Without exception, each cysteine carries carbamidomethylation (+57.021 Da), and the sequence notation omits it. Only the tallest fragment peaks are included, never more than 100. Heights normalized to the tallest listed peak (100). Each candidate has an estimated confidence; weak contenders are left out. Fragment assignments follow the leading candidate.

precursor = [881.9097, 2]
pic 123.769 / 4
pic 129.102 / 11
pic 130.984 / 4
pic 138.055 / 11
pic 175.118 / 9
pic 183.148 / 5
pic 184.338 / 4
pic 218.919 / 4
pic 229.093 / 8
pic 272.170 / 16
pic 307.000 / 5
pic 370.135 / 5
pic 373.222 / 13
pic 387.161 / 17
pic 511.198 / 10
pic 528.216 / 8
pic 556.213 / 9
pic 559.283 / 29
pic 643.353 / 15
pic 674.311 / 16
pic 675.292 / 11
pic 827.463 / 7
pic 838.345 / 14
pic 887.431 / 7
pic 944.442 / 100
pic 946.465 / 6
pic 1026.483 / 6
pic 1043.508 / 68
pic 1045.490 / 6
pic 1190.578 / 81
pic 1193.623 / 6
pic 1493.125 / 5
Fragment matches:
175.118,y1
229.093,int. NN
272.170,y2
370.135,b4-NH3
373.222,y3
387.161,b4
556.213,b5-NH3
559.283,y5
674.311,y6
887.431,y8
944.442,y9
1026.483,y10-NH3
1043.508,y10
1190.578,y11
Match: GTNNWFVGNVN[Deamidated]GETPR 99%
Modified residues: deamidation on N11 | Formula: C76H111N23O26 | Explained intensity: 74% | Cleavages seen: 10 of 15 | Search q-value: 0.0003 | Protein: Candidate alpha-glucosidase Glycoside hydrolase family 97 (Fjoh_1400, A5FK37) | Residues: 623-638 | Order not fixed by the main ion series: G1-N4, N9-V10, G12-E13

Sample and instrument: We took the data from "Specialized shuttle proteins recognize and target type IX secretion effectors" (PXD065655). The sample derives from Flavobacterium johnsoniae. Sample conditions: strain: CJ1827 (streptomycin-resistant derivative of ATCC 17061); material: cell lysate; medium: Casitone Yeast Extract (CYE); extract: anti-GFP co-immunoprecipitation after DSSO cross-linking. Cleaved with trypsin. Measured on Q Exactive Plus. The peak lists were processed by MaxQuant, which moves fragments of known charge to their 1+ m/z.